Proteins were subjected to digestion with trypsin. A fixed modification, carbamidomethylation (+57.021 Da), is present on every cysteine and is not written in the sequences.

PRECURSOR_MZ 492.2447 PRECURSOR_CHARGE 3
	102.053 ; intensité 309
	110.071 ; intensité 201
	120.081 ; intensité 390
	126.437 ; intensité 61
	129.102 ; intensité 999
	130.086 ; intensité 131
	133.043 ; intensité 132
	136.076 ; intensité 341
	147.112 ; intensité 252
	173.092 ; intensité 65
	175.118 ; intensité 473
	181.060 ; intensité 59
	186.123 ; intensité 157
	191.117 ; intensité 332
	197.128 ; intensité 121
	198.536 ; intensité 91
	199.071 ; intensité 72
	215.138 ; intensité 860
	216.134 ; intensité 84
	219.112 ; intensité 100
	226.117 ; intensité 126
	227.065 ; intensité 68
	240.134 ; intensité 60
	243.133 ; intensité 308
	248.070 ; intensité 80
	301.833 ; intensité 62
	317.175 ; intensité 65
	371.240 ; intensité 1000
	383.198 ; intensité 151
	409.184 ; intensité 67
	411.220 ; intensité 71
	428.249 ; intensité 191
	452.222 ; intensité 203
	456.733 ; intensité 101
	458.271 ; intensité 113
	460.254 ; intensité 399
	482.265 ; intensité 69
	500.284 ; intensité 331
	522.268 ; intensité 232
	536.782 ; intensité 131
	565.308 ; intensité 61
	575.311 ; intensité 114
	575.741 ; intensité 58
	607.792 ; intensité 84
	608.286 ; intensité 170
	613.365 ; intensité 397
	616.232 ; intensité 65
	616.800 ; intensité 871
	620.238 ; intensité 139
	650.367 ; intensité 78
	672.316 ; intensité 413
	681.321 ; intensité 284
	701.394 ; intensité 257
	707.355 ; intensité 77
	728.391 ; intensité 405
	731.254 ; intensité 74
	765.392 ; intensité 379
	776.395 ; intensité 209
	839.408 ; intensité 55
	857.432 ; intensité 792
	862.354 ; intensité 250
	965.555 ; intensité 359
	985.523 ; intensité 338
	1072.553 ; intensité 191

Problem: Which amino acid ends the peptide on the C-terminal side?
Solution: Arginine, symbol R.

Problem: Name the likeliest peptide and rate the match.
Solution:
  LECSKEDIEPVR (very high)

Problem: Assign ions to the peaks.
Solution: 102.053 is imm E | 133.043 is imm C(cam) | 175.118 is y1 | 186.123 is y3(2+) | 197.128 is internal PV | 215.138 is a2 | 216.134 is internal SK | 243.133 is b2 | 248.070 is internal CS | 371.240 is y3 | 482.265 is y4-H2O | 500.284 is y4 | 536.782 is y9(2+) | 607.792 is y10-H2O(2+) | 608.286 is y10-NH3(2+) | 613.365 is y5 | 616.800 is y10(2+) | 672.316 is y11-H2O(2+) | 681.321 is y11(2+) | 728.391 is y6 | 857.432 is y7 | 862.354 is b7 | 985.523 is y8 | 1072.553 is y9

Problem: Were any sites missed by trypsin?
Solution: 1, located after K5.